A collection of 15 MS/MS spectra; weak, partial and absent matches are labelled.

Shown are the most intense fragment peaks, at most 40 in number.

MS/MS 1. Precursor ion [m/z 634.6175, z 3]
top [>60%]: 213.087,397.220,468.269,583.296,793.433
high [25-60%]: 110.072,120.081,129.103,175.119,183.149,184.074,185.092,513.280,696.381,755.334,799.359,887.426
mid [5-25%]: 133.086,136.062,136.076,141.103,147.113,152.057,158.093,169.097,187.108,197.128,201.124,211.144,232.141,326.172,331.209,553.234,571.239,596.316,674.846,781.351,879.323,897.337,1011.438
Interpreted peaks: 175.119 y1 +R, 232.141 y2 +G, 331.209 y3 +V, 468.269 y4 +H, 583.296 y5 +D, 696.381 y6 +L, 793.433 y7 +P, 397.220 y7 2+, 897.337 b7, 158.093 y1-NH3, 799.359 b7-H3PO4, 879.323 b7-H2O, 1011.438 b9-H3PO4, 183.149 int(PL-CO), 185.092 int(DP-CO), 211.144 int(PL), 213.087 int(DP), 326.172 int(IDP), 110.072 imm. H
Likeliest peptide: ERTS(ph)DIDPDPLDHVGR (0.75) or ERT(ph)SDIDPDPLDHVGR (0.25)

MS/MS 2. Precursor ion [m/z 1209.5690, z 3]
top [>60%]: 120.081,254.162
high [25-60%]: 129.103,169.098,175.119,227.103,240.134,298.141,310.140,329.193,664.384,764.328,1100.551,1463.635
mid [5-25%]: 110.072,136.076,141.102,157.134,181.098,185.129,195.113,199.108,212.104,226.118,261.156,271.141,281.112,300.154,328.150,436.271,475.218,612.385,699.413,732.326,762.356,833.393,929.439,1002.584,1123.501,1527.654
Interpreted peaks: 175.119 y1 +R, 329.193 y3 +PG, 1527.654 y16, 764.328 y16 2+, 254.162 b2 +RP, 762.356 b6, 833.393 b7 +A, 1100.551 b10 +PVA, 1123.501 y12-CH4SO, 732.326 y16-CH4SO 2+, 436.271 b4-H3PO4, 664.384 b6-H3PO4, 1002.584 b10-H3PO4, 141.102 int(AP-CO), 157.134 int(LA-CO), 169.098 int(AP), 181.098 int(PT-H2O), 185.129 int(LA), 199.108 int(PT), 212.104 int(NP), 226.118 int(APG), 240.134 int(AAP), 271.141 int(AAQ), 300.154 int(LDA), 310.140 int(PTE-H2O), 328.150 int(PTE), 475.218 int(PTEF), 110.072 imm. H, 120.081 imm. F
Likeliest peptide: RPS(ph)ILDAPVAPTEFLAAQAAPGADGHGM(ox)GMSANPGR (0.35) or RPS(ph)ILDAPVAPTEFLAAQAAPGADGHGMGM(ox)SANPGR (0.25)

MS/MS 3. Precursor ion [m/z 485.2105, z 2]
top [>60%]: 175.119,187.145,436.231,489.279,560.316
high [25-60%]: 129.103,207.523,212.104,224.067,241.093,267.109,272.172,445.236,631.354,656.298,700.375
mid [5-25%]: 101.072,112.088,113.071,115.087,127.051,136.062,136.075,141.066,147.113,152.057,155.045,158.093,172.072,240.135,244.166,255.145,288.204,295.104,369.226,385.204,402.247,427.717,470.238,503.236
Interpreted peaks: 175.119 y1 +R, 288.204 y2 +L, 402.247 y3 +N, 489.279 y4 +S, 560.316 y5 +A, 631.354 y6 +A, 172.072 b2 +GN, 158.093 y1-NH3, 700.375 y7-H3PO4, 155.045 b2-NH3, 241.093 b3-H3PO4, 112.088 imm. R-NH3
Likeliest peptide: GNS(ph)AASNLR (0.99)
Modified residues: phosphorylation on S3; Molecular formula: C34H61N14O17P

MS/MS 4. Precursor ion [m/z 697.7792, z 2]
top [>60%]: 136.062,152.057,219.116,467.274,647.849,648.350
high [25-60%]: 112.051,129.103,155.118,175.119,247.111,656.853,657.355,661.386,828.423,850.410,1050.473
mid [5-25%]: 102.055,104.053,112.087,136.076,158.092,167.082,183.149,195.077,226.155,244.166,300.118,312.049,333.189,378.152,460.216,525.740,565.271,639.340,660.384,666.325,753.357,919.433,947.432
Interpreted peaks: 175.119 y1 +R, 565.271 y5, 666.325 y6 +T, 753.357 y7 +S, 850.410 y8 +P, 247.111 b2 +M(ox)V, 378.152 b3 +M, 158.092 y1-NH3, 919.433 y9-H3PO4, 460.216 y9-H3PO4 2+, 1050.473 y10-H3PO4, 525.740 y10-H3PO4 2+, 219.116 a2, 104.053 imm. M, 112.087 imm. R-NH3
Likeliest peptide: M(ox)VMS(ph)PSTSATMR (0.99)
Modified residues: oxidation on M1 and phosphorylation on S4; Molecular formula: C51H92N15O22PS3

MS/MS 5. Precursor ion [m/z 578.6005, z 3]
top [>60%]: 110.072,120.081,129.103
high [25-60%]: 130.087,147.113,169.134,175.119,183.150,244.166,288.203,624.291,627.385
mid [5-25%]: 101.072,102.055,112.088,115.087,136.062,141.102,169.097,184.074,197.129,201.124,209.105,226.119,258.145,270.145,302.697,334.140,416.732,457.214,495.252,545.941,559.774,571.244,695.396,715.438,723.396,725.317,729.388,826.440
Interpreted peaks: 147.113 y1 +K, 244.166 y2 +P, 129.103 y1-H2O, 130.087 y1-NH3, 169.097 b2-NH3, 545.941 precursor-H3PO4 3+, 102.055 imm. E
Likeliest peptide: KGM(ox)VVLS(ph)KT(ph)ESGPPK (0.25) or KGM(ox)VVLS(ph)KTES(ph)GPPK (0.20) or KGM(ox)VVLSKT(ph)ES(ph)GPPK (0.15)

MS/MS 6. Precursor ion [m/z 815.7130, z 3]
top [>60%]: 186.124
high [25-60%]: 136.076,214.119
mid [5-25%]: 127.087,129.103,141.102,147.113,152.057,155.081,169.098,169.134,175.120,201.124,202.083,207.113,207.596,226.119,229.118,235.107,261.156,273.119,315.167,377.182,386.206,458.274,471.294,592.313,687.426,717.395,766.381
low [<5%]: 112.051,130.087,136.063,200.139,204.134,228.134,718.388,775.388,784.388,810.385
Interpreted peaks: 147.113 y1 +K, 204.134 y2 +G, 261.156 y3 +G, 471.294 y5 +PL, 214.119 b2 +NV, 377.182 b3 +Y, 129.103 y1-H2O, 130.087 y1-NH3, 186.124 a2, 200.139 int(NL-CO), 202.083 int(SN), 207.113 int(YA-CO), 228.134 int(NL), 235.107 int(YA), 273.119 int(ASN), 315.167 int(SNL), 386.206 int(ASNL), 136.076 imm. Y
Likeliest peptide: NVYASNLAETDAGTANKSS(ph)PLGGK (0.60) or NVYASNLAETDAGTANKS(ph)SPLGGK (0.15) or NVYASNLAETDAGT(ph)ANKSSPLGGK (0.05)

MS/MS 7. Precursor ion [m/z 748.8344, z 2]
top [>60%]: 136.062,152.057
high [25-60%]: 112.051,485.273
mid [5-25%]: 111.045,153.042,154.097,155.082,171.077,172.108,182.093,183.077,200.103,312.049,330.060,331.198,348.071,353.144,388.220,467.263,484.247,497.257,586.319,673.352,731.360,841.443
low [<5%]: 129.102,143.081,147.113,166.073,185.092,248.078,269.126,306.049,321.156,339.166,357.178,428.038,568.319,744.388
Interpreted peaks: 147.113 y1 +K, 331.198 y3 +PS, 388.220 y4 +G, 485.273 y5 +P, 586.319 y6 +T, 673.352 y7 +S, 744.388 y8 +A, 841.443 y9 +P, 200.103 b2 +QA, 129.102 y1-H2O, 467.263 y5-H2O, 182.093 b2-H2O, 183.077 b2-NH3, 269.126 b3-H2O, 172.108 a2, 339.166 int(PGPS), 357.178 int(PAST)
Likeliest peptide: QASTTS(ph)PASTPGPSK (0.50) or QASTT(ph)SPASTPGPSK (0.25) or QAS(ph)TTSPASTPGPSK (0.15) or QAST(ph)TSPASTPGPSK (0.10)

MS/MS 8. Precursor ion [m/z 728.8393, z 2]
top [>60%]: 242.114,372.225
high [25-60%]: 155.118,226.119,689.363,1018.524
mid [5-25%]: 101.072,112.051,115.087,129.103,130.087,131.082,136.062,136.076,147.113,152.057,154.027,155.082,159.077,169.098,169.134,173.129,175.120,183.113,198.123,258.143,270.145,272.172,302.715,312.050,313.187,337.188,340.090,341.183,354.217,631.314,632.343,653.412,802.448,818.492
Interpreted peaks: 147.113 y1 +K, 372.225 y3 +PQ, 632.343 y5 +PY, 689.363 y6 +G, 802.448 y7 +L, 1018.524 y9 +SE, 159.077 b2 +SA, 340.090 b3 +T(ph), 129.103 y1-H2O, 130.087 y1-NH3, 258.143 y2-NH3, 354.217 y3-H2O, 242.114 b3-H3PO4, 341.183 b4-H3PO4, 131.082 a2, 155.082 int(GP), 198.123 int(PQ-CO), 226.119 int(PQ), 101.072 imm. Q, 136.076 imm. Y
Likeliest peptide: SAT(ph)VSELGPYPQK (0.95)
Modified residues: phosphorylation on T3; Molecular formula: C61H98N15O24P

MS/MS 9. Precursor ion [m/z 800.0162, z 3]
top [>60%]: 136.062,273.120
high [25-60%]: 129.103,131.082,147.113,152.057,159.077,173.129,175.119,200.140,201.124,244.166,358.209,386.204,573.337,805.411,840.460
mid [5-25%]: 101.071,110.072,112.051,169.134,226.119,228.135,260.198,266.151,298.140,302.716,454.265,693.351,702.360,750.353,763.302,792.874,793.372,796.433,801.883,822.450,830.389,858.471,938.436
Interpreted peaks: 175.119 y1 +R, 573.337 y5, 938.436 y8 +PTS(ph), 159.077 b2 +SA, 273.120 b3 +N, 386.204 b4 +L, 358.209 y3-NH3, 840.460 y8-H3PO4, 131.082 a2, 101.071 imm. Q, 110.072 imm. H
Likeliest peptide: SANLIT(ph)PQDSSHEPTS(ph)PTSLR (0.35) or SANLITPQDSS(ph)HEPTS(ph)PTSLR (0.20) or SANLITPQDS(ph)SHEPTS(ph)PTSLR (0.15) or SANLIT(ph)PQDSSHEPT(ph)SPTSLR (0.05)

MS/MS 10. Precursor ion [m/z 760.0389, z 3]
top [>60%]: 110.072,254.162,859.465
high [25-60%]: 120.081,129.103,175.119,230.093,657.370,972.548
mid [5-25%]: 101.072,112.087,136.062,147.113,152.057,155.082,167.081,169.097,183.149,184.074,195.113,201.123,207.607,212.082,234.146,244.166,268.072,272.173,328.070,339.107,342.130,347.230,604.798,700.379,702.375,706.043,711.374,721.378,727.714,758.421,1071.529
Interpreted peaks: 175.119 y1 +R, 657.370 y6, 758.421 y7 +T, 859.465 y8 +T, 972.548 y9 +L, 254.162 b2 +RP, 700.379 b6, 1071.529 b10-H3PO4, 604.798 b11-H3PO4 2+, 101.072 imm. Q, 110.072 imm. H, 112.087 imm. R-NH3
Likeliest peptide: RPSM(ox)LVS(ph)QSSHLTTPQVASR (0.30) or RPSM(ox)LVSQS(ph)SHLTTPQVASR (0.30) or RPSM(ox)LVSQSS(ph)HLTTPQVASR (0.25)

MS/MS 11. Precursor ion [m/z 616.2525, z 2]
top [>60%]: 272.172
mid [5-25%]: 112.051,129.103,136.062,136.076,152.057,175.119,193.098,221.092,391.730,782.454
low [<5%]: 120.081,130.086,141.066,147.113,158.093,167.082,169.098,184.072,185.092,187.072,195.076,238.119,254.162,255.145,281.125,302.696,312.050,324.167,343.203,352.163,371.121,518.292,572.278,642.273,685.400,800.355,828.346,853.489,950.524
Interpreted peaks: 175.119 y1 +R, 272.172 y2 +P, 221.092 b2 +GY, 158.093 y1-NH3, 254.162 y2-H2O, 255.145 y2-NH3, 800.355 y8-H3PO4, 193.098 a2, 187.072 int(DA), 136.076 imm. Y
Likeliest peptide: GYLS(ph)GTDADPR (0.75) or GYLSGT(ph)DADPR (0.15)

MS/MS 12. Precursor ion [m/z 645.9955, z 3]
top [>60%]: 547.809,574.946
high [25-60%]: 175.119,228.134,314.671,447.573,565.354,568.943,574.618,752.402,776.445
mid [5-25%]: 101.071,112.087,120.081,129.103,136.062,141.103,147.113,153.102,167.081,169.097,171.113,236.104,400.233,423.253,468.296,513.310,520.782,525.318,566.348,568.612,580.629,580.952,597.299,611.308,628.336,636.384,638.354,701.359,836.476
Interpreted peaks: 175.119 y1 +R, 468.296 y4 +PVP, 565.354 y5 +P, 636.384 y6 +A, 836.476 y8 +AE, 525.318 b5, 776.445 b8-H3PO4, 112.087 imm. R-NH3
Likeliest peptide: SARPLPAT(ph)PEAEAPPVPR (0.90)
Modified residues: phosphorylation on T8; Molecular formula: C82H135N24O28P

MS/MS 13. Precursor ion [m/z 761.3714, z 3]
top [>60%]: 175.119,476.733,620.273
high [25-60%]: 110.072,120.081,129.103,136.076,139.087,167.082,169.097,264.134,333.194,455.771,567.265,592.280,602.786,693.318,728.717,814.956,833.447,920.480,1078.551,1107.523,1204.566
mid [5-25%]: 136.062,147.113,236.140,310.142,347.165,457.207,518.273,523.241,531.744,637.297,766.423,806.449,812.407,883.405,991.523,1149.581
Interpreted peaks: 175.119 y1 +R, 833.447 y8, 920.480 y9 +S, 991.523 y10 +A, 1078.551 y11 +S, 1149.581 y12 +A, 693.318 b5, 347.165 b5 2+, 531.744 b10 2+, 567.265 b11 2+ +A, 1204.566 b12 +A, 602.786 b12 2+, 523.241 b10-NH3 2+, 518.273 b11-H3PO4 2+, 637.297 b13-H2O 2+, 728.717 precursor-H3PO4 3+
Likeliest peptide: RRS(ph)NVPAGSGAASASASTSLAQR (0.90)
Modified residues: phosphorylation on S3; Molecular formula: C87H153N34O36P

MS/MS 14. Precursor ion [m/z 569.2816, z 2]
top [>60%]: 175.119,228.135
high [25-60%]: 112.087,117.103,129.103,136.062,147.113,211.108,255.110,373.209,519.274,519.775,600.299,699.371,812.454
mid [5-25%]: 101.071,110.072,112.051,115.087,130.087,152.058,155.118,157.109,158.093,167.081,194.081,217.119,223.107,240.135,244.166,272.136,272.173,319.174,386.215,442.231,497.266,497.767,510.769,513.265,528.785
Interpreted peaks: 147.113 y1 +K, 373.209 y3 +PE, 228.135 b2 +VQ, 129.103 y1-H2O, 130.087 y1-NH3, 442.231 y4-H3PO4, 513.265 y5-H3PO4, 600.299 y6-H3PO4, 699.371 y7-H3PO4, 812.454 y8-H3PO4, 211.108 b2-NH3, 101.071 imm. Q
Likeliest peptide: VQIVSAS(ph)PEK (0.85) or VQIVS(ph)ASPEK (0.10)
Modified residues: phosphorylation on S7; Molecular formula: C46H81N12O19P

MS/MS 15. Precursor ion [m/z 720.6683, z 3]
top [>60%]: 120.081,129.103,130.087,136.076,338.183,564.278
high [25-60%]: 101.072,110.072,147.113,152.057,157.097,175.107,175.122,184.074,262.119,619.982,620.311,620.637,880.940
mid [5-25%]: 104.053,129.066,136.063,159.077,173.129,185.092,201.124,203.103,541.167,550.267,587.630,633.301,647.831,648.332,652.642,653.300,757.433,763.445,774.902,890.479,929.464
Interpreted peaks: 147.113 y1 +K, 890.479 y8, 541.167 b5, 129.103 y1-H2O, 130.087 y1-NH3, 104.053 imm. M
Likeliest peptide: T(ph)SASNPMSSVDLSTIEEALK (0.20) or TS(ph)ASNPMSSVDLSTIEEALK (0.15) or TSAS(ph)NPMSSVDLSTIEEALK (0.15) or TSASNPMSS(ph)VDLSTIEEALK (0.05)

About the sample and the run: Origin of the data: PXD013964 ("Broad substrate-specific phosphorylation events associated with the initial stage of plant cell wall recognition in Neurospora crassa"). The material is from Neurospora crassa. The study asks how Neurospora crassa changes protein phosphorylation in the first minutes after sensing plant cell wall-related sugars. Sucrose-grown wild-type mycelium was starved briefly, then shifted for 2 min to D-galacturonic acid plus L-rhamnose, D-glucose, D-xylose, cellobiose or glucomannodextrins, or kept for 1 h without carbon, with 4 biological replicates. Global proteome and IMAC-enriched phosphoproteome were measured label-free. Digestion of the proteins employed trypsin. What were the spectra measured on? Q Exactive.